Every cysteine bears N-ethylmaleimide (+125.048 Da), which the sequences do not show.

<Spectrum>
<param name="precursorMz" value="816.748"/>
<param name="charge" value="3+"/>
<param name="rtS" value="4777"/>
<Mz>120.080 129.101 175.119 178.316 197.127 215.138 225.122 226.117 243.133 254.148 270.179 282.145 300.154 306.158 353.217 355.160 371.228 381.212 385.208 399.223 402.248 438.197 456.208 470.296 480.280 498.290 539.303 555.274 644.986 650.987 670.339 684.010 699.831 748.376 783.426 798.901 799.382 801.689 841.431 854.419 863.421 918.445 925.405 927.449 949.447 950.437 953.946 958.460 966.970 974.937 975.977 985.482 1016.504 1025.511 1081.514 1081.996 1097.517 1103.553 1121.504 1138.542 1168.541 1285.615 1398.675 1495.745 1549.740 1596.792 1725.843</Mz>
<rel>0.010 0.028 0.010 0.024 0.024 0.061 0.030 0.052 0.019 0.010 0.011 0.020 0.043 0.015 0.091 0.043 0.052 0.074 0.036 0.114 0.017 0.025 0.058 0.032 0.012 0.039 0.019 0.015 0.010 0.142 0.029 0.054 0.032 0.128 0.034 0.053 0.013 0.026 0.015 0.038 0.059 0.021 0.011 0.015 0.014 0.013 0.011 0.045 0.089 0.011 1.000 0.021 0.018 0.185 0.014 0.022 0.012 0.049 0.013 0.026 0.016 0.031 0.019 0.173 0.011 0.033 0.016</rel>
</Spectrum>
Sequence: EIGVVPQETPLFH[Oxidation]SDIMHNIR, probability 0.50 or EIGVVPQETPLFHSDIM[Oxidation]HNIR, probability 0.45
Observed mass: 2447.222 Da
Assigned peaks (first sequence): 175.119 is y1; 402.248 is y3; 539.303 is y4; 670.339 is y5; 783.426 is y6; 985.482 is y8; 1138.542 is y9; 1285.615 is y10; 1398.675 is y11; 1495.745 is y12; 748.376 is y12^2; 1596.792 is y13; 798.901 is y13^2; 1725.843 is y14; 863.421 is y14^2; 927.449 is y15^2; 975.977 is y16^2; 1025.511 is y17^2; 1103.553 is y19^2; 243.133 is b2; 300.154 is b3; 399.223 is b4; 498.290 is b5; 1121.504 is y9-17; 854.419 is y14-18^2; 918.445 is y15-18^2; 966.970 is y16-18^2; 1016.504 is y17-18^2; 225.122 is b2-18; 282.145 is b3-18; 381.212 is b4-18; 480.280 is b5-18; 215.138 is a2; 371.228 is a4; 470.296 is a5; 197.127 is internal-VP; 226.117 is internal-PQ; 270.179 is internal-IGV; 353.217 is internal-GVVP; 355.160 is internal-PQE; 456.208 is internal-PQET; 120.080 is Imm-F

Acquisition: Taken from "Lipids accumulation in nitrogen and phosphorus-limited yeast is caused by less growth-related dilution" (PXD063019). Organisms in this study: Yarrowia lipolytica and Rhodotorula toruloides. Sample details: strain: IFO0880; material: cells; method: label-free data-dependent acquisition, Orbitrap Fusion Lumos. The protein sample was treated with trypsin for digestion. Acquired with HCD fragmentation.